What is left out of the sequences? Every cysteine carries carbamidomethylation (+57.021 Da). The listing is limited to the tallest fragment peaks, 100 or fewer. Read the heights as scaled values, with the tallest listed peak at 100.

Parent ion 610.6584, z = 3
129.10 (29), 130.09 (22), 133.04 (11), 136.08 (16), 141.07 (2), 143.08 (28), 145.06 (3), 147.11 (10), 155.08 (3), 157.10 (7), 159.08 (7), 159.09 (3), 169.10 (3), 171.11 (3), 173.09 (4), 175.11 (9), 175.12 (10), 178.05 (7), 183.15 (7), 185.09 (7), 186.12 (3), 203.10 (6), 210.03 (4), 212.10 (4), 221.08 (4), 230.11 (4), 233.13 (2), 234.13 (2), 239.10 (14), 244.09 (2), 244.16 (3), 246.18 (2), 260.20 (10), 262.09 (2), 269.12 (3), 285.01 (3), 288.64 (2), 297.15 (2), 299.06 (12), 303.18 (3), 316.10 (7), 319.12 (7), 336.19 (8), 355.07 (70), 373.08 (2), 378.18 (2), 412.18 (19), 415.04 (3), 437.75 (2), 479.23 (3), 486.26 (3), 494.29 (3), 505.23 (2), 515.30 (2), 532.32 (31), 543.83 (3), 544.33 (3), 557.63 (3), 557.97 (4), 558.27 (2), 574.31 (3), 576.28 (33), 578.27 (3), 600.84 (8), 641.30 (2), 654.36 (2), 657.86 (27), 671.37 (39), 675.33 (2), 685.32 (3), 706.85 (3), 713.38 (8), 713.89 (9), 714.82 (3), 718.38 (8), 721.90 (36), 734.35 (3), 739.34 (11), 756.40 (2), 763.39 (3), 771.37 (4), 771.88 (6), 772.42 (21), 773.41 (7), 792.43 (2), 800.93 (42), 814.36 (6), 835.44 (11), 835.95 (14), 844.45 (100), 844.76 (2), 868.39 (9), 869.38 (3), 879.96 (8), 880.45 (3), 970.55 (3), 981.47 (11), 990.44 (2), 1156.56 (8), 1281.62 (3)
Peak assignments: 141.07 internal AS-H2O, 143.08 b2, 145.06 internal SG, 159.08 internal AS, 175.12 y1, 212.10 b3-H2O, 230.11 b3, 269.12 b4-H2O, 437.75 y7^2, 494.29 y8^2, 515.30 y4-NH3, 532.32 y4, 543.83 y9^2, 544.33 y9^2 iso1, 600.84 y10^2, 641.30 b13-NH3^2, 657.86 y11^2, 713.38 y12-NH3^2, 713.89 y12-NH3^2 iso1, 718.38 y6, 721.90 y12^2, 771.88 b15^2, 772.42 y13^2, 792.43 y14-NH3^2, 800.93 y14^2, 835.44 y15-H2O^2, 835.95 y15-NH3^2, 844.45 y15^2, 879.96 y16^2, 970.55 y8-NH3, 1281.62 b13-NH3
ID: AASGTQNNVLRGEPFIR (99%)
Formula: C78H128N26O25; Calculated mass: 1828.9544 Da; Share of listed intensity explained: 44%; Bonds covered: 14 of 16; Protein's organism: Homo sapiens; Neutral mass: 1828.953 Da
Apparently also in the isolation window: TTCWDGKLEYPTCAK (3+), giving 147.11 y1, 203.10 b2, 378.18 y3, 479.23 y4, 576.28 y5, 739.34 y6, 868.39 y7, 981.47 y8

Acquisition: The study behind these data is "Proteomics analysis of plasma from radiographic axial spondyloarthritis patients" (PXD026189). The analysed material came from Homo sapiens. Digested with trypsin. Note that the instrument was Q Exactive HF.